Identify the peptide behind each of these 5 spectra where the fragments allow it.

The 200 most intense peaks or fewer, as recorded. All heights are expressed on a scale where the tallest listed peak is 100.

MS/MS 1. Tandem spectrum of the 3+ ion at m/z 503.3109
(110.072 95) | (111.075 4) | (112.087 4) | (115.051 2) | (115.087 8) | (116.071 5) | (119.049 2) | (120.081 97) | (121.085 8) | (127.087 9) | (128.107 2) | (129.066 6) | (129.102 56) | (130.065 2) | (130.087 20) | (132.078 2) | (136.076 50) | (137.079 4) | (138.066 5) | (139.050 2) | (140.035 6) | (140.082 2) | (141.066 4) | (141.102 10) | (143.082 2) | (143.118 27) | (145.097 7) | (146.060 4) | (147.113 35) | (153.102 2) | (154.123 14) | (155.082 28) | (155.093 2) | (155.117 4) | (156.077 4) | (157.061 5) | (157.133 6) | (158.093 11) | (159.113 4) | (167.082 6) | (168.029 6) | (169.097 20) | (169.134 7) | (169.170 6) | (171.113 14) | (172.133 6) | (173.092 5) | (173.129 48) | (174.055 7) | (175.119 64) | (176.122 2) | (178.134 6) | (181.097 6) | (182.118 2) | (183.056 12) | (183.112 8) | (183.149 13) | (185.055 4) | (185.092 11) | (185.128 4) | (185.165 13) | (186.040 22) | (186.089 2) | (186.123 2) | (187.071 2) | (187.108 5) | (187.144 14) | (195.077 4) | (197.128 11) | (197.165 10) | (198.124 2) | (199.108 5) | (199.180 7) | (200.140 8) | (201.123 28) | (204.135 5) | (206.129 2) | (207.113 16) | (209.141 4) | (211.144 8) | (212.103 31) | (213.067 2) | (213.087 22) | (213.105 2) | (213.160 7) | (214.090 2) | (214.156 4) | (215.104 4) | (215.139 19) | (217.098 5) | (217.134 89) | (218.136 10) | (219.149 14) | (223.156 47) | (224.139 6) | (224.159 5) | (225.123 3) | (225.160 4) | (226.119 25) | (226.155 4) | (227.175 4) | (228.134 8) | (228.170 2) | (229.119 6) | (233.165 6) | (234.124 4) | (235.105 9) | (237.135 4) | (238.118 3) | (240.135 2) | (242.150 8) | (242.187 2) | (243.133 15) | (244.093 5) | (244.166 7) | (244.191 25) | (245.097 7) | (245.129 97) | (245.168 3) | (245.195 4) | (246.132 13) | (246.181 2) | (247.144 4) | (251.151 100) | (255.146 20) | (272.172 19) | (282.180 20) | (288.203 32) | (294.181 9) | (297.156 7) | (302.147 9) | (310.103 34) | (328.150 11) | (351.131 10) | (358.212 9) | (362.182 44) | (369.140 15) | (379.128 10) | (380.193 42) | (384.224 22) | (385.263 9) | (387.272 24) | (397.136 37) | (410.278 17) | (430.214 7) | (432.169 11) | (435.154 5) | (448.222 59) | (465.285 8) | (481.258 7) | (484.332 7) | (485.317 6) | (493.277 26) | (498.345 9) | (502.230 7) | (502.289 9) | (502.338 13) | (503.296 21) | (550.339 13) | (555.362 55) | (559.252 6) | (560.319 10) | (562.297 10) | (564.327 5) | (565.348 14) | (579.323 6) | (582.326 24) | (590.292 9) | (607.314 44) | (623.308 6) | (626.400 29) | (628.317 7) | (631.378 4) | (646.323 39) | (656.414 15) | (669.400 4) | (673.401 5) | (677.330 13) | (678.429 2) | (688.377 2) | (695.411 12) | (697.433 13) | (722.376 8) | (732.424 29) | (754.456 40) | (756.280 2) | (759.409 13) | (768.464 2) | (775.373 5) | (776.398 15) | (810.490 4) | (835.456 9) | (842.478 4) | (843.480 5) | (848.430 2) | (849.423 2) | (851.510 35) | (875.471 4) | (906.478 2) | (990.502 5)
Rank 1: FVKPAIPGAAGLIPR via the M+1 peak, probability 99%
Molecular formula: C72H119N19O16
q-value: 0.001
Assigned peaks: 120.081 immonium F, 175.119 y1, 555.362 y5, 754.456 y8, 851.510 y9, 626.400 y6, 255.146 y2-NH3, 272.172 y2, 656.414 b6, 219.149 a2, 697.433 y7, 158.093 y1-NH3, 358.212 b3-NH3, 498.345 y4, 121.085 immonium F M+1, 228.134 b4-NH3 2+, 112.087 immonium R-NH3, 247.144 b2, 810.490 b8, 176.122 y1 M+1

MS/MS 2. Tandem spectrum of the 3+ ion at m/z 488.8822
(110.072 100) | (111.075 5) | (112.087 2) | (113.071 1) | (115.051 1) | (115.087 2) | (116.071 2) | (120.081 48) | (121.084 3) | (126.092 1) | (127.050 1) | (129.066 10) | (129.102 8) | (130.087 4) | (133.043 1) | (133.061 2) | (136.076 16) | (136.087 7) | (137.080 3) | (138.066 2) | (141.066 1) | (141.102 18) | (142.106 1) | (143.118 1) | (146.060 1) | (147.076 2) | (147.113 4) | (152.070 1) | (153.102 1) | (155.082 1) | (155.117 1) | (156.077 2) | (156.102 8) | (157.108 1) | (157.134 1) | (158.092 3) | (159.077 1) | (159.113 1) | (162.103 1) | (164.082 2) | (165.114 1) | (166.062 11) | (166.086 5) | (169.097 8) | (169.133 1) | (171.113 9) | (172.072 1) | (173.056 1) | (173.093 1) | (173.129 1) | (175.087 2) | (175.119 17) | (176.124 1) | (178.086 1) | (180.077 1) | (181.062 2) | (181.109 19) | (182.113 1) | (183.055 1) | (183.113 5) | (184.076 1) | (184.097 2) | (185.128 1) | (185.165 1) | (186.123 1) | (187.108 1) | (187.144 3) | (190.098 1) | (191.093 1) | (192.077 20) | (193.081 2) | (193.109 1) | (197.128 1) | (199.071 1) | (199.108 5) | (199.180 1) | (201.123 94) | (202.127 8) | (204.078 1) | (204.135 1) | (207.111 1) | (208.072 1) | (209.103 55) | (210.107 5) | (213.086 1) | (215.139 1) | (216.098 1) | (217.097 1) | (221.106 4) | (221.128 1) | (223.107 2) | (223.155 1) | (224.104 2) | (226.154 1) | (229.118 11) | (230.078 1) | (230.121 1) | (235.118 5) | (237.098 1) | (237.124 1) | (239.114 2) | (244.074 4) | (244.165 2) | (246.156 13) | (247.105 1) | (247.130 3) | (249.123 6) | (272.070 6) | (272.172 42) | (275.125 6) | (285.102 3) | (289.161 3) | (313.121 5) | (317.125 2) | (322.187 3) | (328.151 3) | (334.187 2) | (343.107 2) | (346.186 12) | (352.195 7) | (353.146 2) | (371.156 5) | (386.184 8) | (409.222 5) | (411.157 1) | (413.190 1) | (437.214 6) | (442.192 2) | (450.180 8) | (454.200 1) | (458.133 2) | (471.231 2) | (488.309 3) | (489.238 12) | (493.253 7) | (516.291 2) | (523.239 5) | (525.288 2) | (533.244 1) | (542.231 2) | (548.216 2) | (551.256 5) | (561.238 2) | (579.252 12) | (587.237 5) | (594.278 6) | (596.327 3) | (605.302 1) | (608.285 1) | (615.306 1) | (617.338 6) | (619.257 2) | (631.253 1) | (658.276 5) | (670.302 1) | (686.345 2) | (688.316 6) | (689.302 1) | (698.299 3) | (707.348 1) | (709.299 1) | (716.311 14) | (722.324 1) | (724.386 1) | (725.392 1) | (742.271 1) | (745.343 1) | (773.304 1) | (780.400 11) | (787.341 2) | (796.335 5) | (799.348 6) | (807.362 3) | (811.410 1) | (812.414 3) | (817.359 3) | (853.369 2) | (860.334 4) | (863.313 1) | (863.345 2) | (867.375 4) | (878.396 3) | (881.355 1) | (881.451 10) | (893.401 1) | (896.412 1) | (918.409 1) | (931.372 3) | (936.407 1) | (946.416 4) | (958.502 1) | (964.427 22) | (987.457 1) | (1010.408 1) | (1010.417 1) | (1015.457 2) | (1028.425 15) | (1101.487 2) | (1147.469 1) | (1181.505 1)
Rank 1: DIAHPASDAHHM(+15.99)F, probability 95%
Molecular formula: C63H89N19O20S
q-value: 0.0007
Assigned peaks: 110.072 immonium H, 201.123 a2, 120.081 immonium F, 964.427 y9-CH4SO, 1028.425 y9, 579.252 int. PASDAH, 229.118 b2, 202.127 a2 M+1, 450.180 y3, 386.184 y3-CH4SO, 594.278 y5-CH4SO, 437.214 b4, 249.123 y2-CH4SO, 166.086 y1, 658.276 y5, 313.121 y2, 371.156 int. PASD, 111.075 immonium H M+1, 587.237 y4, 523.239 y4-CH4SO, 796.335 y7-CH4SO, 867.375 y8-CH4SO, 860.334 y7, 807.362 b8, 121.084 immonium F M+1, 931.372 y8, 322.187 int. IAH, 878.396 b9, 1015.457 b10, 442.192 int. PASDA, 1101.487 y10-CH4SO, 987.457 a10, 709.299 y6-CH4SO, 773.304 y6, 1147.469 y10-H2O, 230.121 b2 M+1, 605.302 b6, 1010.417 y9-H2O

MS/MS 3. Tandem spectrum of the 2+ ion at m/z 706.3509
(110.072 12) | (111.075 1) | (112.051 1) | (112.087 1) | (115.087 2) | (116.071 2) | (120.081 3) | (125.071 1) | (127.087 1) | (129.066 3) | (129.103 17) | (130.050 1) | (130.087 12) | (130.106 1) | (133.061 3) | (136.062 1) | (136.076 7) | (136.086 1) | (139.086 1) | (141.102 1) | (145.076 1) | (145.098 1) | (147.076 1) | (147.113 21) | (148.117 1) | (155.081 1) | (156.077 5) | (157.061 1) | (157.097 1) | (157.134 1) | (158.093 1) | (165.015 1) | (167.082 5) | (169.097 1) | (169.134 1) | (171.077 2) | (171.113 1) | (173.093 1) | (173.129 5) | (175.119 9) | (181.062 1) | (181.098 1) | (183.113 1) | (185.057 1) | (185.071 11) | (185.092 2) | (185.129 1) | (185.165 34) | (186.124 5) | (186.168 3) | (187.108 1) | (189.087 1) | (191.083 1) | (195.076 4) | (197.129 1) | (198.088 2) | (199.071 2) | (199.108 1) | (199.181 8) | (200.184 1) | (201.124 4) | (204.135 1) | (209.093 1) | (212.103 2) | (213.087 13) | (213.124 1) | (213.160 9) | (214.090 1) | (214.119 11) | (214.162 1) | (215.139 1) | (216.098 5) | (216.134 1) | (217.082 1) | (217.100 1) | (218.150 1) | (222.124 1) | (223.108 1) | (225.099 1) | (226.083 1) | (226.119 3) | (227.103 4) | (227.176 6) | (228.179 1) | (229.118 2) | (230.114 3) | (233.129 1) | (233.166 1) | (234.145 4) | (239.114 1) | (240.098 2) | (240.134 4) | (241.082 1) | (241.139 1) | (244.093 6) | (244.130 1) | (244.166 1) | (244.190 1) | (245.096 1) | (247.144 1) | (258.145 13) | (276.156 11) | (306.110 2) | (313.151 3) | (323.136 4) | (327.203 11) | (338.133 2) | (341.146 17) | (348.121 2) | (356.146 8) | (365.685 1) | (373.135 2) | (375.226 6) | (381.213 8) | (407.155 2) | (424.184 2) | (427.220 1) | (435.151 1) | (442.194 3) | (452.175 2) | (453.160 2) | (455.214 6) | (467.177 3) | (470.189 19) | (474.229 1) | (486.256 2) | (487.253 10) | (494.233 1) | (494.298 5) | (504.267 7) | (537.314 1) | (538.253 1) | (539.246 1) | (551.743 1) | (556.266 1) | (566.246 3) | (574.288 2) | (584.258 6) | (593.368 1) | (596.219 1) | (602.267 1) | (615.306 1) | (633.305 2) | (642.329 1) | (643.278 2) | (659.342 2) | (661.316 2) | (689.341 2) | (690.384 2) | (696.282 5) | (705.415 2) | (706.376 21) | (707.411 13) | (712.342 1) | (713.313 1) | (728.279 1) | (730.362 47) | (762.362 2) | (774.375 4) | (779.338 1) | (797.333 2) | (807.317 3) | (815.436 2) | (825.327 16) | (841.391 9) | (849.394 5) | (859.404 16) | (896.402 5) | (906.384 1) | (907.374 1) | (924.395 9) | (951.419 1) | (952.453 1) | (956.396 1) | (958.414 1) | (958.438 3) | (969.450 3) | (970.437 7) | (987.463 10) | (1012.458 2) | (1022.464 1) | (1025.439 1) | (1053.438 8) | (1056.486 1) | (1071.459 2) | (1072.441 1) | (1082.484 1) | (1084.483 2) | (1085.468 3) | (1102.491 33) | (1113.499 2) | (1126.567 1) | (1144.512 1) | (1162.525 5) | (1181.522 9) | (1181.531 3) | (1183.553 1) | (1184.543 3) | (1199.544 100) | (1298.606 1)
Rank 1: IVPN(+0.98)QEPEEVEK, probability 99%
Molecular formula: C61H98N14O24
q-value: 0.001
Assigned peaks: 1199.544 y10, 730.362 y6, 185.165 a2, 1102.491 y9, 147.113 y1, 470.189 int. PN(+0.98)QE, 341.146 int. PN(+0.98)Q, 129.103 y1-H2O, 859.404 y7, 213.087 int. PN(+0.98), 258.145 y2-H2O, 130.087 y1-NH3, 276.156 y2, 987.463 y8, 213.160 b2, 841.391 y7-H2O, 356.146 int. EPE, 970.437 y8-NH3, 504.267 y4, 375.226 y3, 244.093 int. N(+0.98)Q, 584.258 int. PEEVE, 455.214 int. PEEV, 216.098 int. N(+0.98)Q-CO, 696.282 int. PN(+0.98)QEPE, 227.103 int. EP, 201.124 int. EV-CO, 969.450 y8-H2O, 1181.531 y10-H2O, 1085.468 y9-NH3, 186.168 a2 M+1, 373.135 int. N(+0.98)QE, 633.305 y5, 185.092 int. PN(+0.98)-CO, 229.118 int. EV, 338.133 int. EPE-H2O, 762.362 b7-NH3, 1084.483 y9-H2O, 486.256 y4-H2O, 199.108 int. EP-CO, 209.093 int. EP-H2O, 197.129 int. VP, 1298.606 y11, 169.134 int. VP-CO, 365.685 y6 2+, 494.233 y8 2+, 148.117 y1 M+1, 214.090 int. PN(+0.98) M+1, 214.162 b2 M+1, 130.106 y1-H2O M+1, 217.100 int. N(+0.98)Q-CO M+1

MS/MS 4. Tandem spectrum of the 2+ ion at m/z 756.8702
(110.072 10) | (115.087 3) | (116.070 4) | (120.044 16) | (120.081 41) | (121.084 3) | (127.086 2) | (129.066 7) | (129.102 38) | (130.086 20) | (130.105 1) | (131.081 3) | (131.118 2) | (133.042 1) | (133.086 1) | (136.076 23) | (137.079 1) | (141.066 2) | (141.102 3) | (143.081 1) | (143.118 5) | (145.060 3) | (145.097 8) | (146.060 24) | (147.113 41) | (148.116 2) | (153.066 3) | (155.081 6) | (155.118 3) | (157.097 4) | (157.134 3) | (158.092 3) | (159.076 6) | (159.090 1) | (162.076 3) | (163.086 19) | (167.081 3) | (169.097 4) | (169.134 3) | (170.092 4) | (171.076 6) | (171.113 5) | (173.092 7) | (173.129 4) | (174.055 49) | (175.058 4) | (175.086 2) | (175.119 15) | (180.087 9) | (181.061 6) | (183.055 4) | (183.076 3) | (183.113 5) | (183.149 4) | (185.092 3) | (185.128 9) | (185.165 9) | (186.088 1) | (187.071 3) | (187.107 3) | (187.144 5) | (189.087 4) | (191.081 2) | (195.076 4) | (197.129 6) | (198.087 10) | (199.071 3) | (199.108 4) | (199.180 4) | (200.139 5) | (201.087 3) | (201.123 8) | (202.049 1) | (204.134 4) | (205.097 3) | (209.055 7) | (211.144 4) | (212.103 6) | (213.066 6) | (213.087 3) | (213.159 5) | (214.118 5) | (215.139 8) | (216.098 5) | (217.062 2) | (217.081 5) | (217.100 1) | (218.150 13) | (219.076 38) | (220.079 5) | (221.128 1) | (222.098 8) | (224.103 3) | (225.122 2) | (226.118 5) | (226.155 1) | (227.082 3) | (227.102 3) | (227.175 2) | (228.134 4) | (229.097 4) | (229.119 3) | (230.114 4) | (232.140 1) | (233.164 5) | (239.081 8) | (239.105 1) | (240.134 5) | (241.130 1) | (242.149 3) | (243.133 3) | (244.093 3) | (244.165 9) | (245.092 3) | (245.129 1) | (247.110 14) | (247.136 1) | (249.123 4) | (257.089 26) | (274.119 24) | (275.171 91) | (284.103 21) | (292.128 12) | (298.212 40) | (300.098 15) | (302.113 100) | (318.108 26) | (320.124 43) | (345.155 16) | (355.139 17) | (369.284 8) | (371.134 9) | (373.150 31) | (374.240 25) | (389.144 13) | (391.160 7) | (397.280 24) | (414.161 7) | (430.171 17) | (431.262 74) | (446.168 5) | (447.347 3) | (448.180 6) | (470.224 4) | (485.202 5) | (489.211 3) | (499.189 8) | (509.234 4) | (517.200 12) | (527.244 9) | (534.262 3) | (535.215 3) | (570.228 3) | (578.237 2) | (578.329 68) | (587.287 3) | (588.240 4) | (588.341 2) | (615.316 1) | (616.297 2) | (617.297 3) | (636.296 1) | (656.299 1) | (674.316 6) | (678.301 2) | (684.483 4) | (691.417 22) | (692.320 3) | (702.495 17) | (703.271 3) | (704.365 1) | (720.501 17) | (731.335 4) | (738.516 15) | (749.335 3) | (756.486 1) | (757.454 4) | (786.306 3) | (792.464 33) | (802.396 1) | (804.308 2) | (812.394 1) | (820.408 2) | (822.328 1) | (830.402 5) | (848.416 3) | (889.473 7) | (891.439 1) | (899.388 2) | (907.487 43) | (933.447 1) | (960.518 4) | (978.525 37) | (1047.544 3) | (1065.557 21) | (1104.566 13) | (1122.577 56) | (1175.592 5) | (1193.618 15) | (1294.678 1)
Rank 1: W(+31.99)TAGSADTLFGVGAK, probability 90%
Molecular formula: C67H101N17O23
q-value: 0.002
Assigned peaks: 302.113 b2-H2O, 275.171 y3, 431.262 y5, 578.329 y6, 1122.577 y12, 320.124 b2, 907.487 y9, 120.081 immonium F, 147.113 y1, 129.102 y1-H2O, 978.525 y10, 792.464 y8, 373.150 b3-H2O, 374.240 y4, 691.417 y7, 1065.557 y11, 130.086 y1-NH3, 430.171 b4-H2O, 1193.618 y13, 1104.566 y12-H2O, 218.150 y2, 292.128 a2, 517.200 b5-H2O, 198.087 int. AGS-H2O, 201.123 y2-NH3, 215.139 int. TL, 145.097 int. TA-CO, 391.160 b3, 129.066 int. AG, 173.092 int. TA, 889.473 y9-H2O, 448.180 b4, 212.103 int. TAG-H2O, 155.081 int. TA-H2O, 197.129 int. TL-H2O, 159.076 int. SA, 216.098 int. AGS, 217.081 int. DT, 187.144 int. TL-CO, 200.139 y2-H2O, 214.118 int. GVG, 230.114 int. TAG, 588.240 b6-H2O, 960.518 y10-H2O, 189.087 int. DT-CO, 228.134 int. VGA, 157.097 int. GV, 187.071 int. AD, 205.097 int. FG, 535.215 b5, 145.060 int. GS, 121.084 immonium F M+1, 1047.544 y11-H2O, 703.271 b7-H2O, 199.071 int. DT-H2O, 131.081 int. SA-CO, 804.308 b8-H2O, 141.066 int. SA-H2O, 191.081 a1, 148.116 y1 M+1, 130.105 y1-H2O M+1, 159.090 immonium W, 217.100 int. AGS M+1, 822.328 b8

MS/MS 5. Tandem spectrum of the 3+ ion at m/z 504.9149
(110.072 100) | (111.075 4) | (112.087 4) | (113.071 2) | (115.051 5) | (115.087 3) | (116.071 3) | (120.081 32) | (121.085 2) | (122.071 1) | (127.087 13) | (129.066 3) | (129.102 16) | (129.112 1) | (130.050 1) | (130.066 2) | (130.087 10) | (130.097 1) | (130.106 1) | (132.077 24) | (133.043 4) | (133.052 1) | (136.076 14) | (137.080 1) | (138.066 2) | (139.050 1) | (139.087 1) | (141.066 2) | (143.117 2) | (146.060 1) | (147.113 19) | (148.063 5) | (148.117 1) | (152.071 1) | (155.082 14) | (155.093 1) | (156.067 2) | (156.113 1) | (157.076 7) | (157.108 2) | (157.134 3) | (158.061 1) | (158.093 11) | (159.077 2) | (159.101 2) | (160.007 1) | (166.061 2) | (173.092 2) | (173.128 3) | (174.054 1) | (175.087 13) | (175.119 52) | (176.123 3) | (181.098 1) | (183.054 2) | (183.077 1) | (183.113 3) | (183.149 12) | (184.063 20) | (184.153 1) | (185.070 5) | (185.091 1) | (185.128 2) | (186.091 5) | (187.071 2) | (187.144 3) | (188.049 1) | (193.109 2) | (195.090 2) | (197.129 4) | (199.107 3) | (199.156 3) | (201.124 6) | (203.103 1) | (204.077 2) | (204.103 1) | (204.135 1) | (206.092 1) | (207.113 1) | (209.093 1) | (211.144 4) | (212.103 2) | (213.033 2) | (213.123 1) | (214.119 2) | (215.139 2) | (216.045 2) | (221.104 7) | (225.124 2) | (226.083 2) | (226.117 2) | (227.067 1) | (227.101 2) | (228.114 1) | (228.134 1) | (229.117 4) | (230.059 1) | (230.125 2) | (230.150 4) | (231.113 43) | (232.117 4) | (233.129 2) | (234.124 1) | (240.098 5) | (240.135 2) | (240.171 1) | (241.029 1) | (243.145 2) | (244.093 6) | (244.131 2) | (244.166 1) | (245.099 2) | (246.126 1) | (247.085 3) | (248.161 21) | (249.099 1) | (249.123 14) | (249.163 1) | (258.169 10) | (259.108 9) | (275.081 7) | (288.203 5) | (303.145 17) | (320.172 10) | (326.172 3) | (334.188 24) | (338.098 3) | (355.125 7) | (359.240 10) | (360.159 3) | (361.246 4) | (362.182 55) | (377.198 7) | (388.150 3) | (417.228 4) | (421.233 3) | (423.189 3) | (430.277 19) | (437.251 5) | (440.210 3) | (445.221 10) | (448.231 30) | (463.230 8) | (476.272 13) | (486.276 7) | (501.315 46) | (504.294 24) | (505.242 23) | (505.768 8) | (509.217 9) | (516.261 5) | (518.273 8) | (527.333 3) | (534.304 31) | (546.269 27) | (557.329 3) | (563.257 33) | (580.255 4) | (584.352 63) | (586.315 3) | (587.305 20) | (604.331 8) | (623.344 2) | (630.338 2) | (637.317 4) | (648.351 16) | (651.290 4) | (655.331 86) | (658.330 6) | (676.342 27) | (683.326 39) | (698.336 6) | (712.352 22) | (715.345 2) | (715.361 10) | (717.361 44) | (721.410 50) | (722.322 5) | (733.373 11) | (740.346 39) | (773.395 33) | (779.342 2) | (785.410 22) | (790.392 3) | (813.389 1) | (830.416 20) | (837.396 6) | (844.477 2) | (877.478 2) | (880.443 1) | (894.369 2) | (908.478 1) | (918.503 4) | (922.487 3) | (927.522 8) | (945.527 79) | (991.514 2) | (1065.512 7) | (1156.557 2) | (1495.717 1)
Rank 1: YRPEHGPLDAW(+15.99)R, probability 75%; or another sequence or form, probability 25%
Assigned peaks: 110.072 immonium H, 655.331 a5, 175.119 y1, 740.346 b6, 683.326 b5, 773.395 y6, 563.257 y4, 448.231 y3, 546.269 b4, 676.342 y5, 712.352 a6, 830.416 y7, 303.145 b2-NH3, 136.076 immonium Y, 158.093 y1-NH3, 320.172 b2, 518.273 a4, 1065.512 b9, 837.396 b7, 658.330 y5-H2O, 112.087 immonium R-NH3, 417.228 b3, 111.075 immonium H M+1, 326.172 int. PLD, 176.123 y1 M+1, 157.108 y1-H2O, 813.389 y7-NH3, 137.080 immonium Y M+1, 129.112 immonium R

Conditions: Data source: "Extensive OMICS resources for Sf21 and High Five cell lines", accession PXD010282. Species in the dataset: Spodoptera frugiperda and Trichoplusia ni. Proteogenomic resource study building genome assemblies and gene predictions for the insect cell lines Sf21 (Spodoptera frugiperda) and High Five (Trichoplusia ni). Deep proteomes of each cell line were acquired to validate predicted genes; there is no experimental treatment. The proteins underwent trypsin digestion. Note that fragments of known charge are reported as if singly charged.